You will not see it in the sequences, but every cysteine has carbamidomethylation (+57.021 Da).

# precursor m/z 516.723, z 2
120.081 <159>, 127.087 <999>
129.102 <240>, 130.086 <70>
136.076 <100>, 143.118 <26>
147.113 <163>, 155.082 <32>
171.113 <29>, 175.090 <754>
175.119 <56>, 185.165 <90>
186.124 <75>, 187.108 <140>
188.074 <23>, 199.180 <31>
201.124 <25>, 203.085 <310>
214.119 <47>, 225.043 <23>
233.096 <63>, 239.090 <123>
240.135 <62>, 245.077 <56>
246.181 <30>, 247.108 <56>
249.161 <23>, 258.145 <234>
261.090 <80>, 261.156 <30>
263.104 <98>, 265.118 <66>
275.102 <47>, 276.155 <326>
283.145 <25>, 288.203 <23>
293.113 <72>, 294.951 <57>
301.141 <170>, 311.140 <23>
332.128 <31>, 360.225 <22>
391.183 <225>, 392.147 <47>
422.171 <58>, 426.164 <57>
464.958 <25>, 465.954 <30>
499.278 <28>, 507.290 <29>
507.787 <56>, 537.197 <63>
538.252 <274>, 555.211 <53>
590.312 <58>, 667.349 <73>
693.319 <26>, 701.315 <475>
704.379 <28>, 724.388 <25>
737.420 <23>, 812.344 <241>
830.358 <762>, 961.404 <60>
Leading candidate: AMEYFDEK, firm, 99%
Molecular formula: C46H65N9O16S
Monoisotopic mass: 1031.4270 Da
Share of listed intensity explained: 65%
Bond coverage: 7 of 7
Observed mass: 1031.431 Da
Fragment assignments: 830.358 y6, 175.090 a2, 701.315 y5, 276.155 y2, 203.085 b2, 538.252 y4, 812.344 y6-18, 129.102 y1-18, 258.145 y2-18, 391.183 y3, 147.113 y1, 120.081 imm. F, 136.076 imm. Y, 263.104 FD internal, 261.090 ME internal, 293.113 EY internal, 130.086 y1-17, 265.118 EY-28 internal, 233.096 ME-28 internal, 961.404 y7, 426.164 YFD internal, 245.077 DE internal, 555.211 EYFD internal, 392.147 FDE internal, 275.102 EY-18 internal, 332.128 b3, 283.145 YF-28 internal, 311.140 YF internal

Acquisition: Sampled organism(s): Homo sapiens. Ion dissociation was performed by HCD.